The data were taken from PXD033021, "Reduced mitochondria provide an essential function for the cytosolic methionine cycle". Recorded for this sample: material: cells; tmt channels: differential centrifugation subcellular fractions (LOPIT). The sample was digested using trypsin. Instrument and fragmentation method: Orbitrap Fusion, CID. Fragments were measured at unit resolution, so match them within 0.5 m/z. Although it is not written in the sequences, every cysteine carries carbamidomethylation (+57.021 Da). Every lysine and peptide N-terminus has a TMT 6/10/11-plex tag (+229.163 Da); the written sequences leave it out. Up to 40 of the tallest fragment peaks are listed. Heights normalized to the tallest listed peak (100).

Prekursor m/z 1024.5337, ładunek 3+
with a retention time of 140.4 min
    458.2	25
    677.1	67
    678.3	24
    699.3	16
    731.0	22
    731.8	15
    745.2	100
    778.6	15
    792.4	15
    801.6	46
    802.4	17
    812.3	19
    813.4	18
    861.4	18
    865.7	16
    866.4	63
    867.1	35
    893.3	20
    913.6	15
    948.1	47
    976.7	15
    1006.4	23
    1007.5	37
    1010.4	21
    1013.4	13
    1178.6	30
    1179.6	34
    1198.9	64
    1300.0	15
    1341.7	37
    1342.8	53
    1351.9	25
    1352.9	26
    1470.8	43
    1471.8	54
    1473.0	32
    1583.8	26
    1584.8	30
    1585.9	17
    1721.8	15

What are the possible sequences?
{"LDQLLTNPNLHLEYGDLTDSSNLTR": 0.99}

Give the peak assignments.
458.2: b2+; 677.1: y6+; 678.3: y6+ iso1; 699.3: b4+; 745.2: b11++; 792.4: y7+ or y14++; 801.6: b12++; 812.3: b5+; 866.4: b13++; 893.3: y8+; 913.6: b6+; 1006.4: y9+; 1178.6: y11+; 1341.7: y12+; 1351.9: b10+; 1352.9: b10+ iso1; 1470.8: y13+; 1471.8: b11-NH3+; 1473.0: b11-NH3+ iso1; 1583.8: y14+; 1584.8: y14+ iso1

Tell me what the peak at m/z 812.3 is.
The peak at m/z 812.3 is the ion b5+, which here means the first 5 residues (LDQLL), charge 1+.

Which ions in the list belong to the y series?
y6, y8, y9, y11, y12, y13 and y14.